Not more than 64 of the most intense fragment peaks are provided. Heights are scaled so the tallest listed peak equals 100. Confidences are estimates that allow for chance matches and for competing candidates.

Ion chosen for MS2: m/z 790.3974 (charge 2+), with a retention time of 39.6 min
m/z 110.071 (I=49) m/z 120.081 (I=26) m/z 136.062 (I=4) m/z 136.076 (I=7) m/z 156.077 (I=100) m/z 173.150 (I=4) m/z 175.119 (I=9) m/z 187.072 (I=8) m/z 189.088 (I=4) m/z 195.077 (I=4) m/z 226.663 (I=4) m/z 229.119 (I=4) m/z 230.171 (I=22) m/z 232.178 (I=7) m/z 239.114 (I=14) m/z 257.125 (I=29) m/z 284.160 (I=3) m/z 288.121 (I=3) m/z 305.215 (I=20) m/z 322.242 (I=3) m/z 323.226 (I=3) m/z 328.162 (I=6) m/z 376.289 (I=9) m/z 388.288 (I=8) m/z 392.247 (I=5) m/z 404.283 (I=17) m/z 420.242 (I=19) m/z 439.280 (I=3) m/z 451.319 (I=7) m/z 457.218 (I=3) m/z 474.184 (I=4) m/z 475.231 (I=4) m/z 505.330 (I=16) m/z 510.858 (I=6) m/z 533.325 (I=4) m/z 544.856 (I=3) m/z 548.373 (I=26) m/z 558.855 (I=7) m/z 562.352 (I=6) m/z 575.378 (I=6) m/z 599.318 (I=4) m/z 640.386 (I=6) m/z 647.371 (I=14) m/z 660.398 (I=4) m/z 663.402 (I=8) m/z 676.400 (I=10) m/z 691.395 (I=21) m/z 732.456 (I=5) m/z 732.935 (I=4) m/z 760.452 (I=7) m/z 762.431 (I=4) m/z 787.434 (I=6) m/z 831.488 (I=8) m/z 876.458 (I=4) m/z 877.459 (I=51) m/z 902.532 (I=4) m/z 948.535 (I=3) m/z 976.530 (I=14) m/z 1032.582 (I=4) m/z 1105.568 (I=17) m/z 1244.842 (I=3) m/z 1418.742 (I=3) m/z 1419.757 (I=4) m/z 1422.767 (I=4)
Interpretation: (+304.21)-VTGEADVEFATH
Confidence: 0.99
PTMs: a TMTpro tag on the N-terminus; Molecular formula: C63[13C]7H107N15[15N]2O24; Matched intensity: 62%; Cleavages seen: 11 of 11; Measured neutral mass: 1578.780 Da; Order taken from the database: none
Annotated peaks:
m/z 110.071 (I=49)(imm. H) m/z 120.081 (I=26)(imm. F) m/z 136.062 (I=4)(none) m/z 136.076 (I=7)(none) m/z 156.077 (I=100)(y1) m/z 173.150 (I=4)(none) m/z 175.119 (I=9)(none) m/z 187.072 (I=8)(internal GE) m/z 189.088 (I=4)(none) m/z 195.077 (I=4)(none) m/z 226.663 (I=4)(none) m/z 229.119 (I=4)(internal VE) m/z 230.171 (I=22)(none) m/z 232.178 (I=7)(none) m/z 239.114 (I=14)(y2-H2O) m/z 257.125 (I=29)(y2) m/z 284.160 (I=3)(none) m/z 288.121 (I=3)(internal TGE) m/z 305.215 (I=20)(intact tag) m/z 322.242 (I=3)(none) m/z 323.226 (I=3)(none) m/z 328.162 (I=6)(y3) m/z 376.289 (I=9)(a1) m/z 388.288 (I=8)(none) m/z 392.247 (I=5)(none) m/z 404.283 (I=17)(b1) m/z 420.242 (I=19)(none) m/z 439.280 (I=3)(none) m/z 451.319 (I=7)(none) m/z 457.218 (I=3)(y4-H2O) m/z 474.184 (I=4)(none) m/z 475.231 (I=4)(y4) m/z 505.330 (I=16)(b2) m/z 510.858 (I=6)(none) m/z 533.325 (I=4)(none) m/z 544.856 (I=3)(none) m/z 548.373 (I=26)(none) m/z 558.855 (I=7)(none) m/z 562.352 (I=6)(b3) m/z 575.378 (I=6)(none) m/z 599.318 (I=4)(none) m/z 640.386 (I=6)(none) m/z 647.371 (I=14)(none) m/z 660.398 (I=4)(none) m/z 663.402 (I=8)(a4) m/z 676.400 (I=10)(none) m/z 691.395 (I=21)(b4) m/z 732.456 (I=5)(none) m/z 732.935 (I=4)(none) m/z 760.452 (I=7)(none) m/z 762.431 (I=4)(b5) m/z 787.434 (I=6)(none) m/z 831.488 (I=8)(none) m/z 876.458 (I=4)(none) m/z 877.459 (I=51)(b6) m/z 902.532 (I=4)(none) m/z 948.535 (I=3)(a7) m/z 976.530 (I=14)(b7) m/z 1032.582 (I=4)(none) m/z 1105.568 (I=17)(b8) m/z 1244.842 (I=3)(none) m/z 1418.742 (I=3)(none) m/z 1419.757 (I=4)(none) m/z 1422.767 (I=4)(none)

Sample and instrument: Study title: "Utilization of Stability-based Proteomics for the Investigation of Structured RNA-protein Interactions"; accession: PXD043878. The sample originates from Homo sapiens. The digestion used trypsin. Fragmentation was carried out by HCD, with Orbitrap Exploris 480 as the instrument.